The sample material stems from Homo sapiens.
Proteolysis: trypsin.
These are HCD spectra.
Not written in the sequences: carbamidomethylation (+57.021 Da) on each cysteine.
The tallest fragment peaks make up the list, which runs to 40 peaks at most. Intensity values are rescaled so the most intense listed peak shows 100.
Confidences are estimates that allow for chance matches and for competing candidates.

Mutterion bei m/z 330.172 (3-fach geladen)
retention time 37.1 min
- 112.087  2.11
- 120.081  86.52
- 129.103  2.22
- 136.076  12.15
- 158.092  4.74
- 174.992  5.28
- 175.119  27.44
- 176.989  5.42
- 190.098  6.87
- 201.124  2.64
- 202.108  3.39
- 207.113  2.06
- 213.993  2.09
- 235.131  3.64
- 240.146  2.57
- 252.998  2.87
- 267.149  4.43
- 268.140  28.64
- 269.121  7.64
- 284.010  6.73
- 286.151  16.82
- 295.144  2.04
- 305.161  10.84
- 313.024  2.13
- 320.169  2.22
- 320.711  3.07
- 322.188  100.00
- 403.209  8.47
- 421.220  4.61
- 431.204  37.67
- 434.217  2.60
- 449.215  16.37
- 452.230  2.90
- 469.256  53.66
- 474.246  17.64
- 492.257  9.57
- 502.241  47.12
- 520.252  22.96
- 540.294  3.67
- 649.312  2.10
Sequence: ERYAFFR 99%
Modifications: none | Chemical formula: C47H65N13O11 | Calculated monoisotopic mass: 987.4926 Da | Protein match: Hydroperoxide isomerase ALOXE3 (ALOXE3, Q9BYJ1) | Protein positions: 72-78 | Organism: Homo sapiens | Measured neutral mass: 987.494 Da
What each peak is:
ion	m/z
y1	175.119
y2	322.188
y3	469.256
y3²⁺	235.131
y4	540.294
b2	286.151
b3	449.215
b4	520.252
y1-NH3	158.092
y2-NH3	305.161
y3-NH3	452.230
b2-H2O	268.140
b3-H2O	431.204
b4-H2O	502.241
b5-H2O	649.312
a3	421.220
a4	492.257
internal-FF-CO	267.149
internal-FF	295.144
imm R-NH3	112.087
imm F	120.081
imm Y	136.076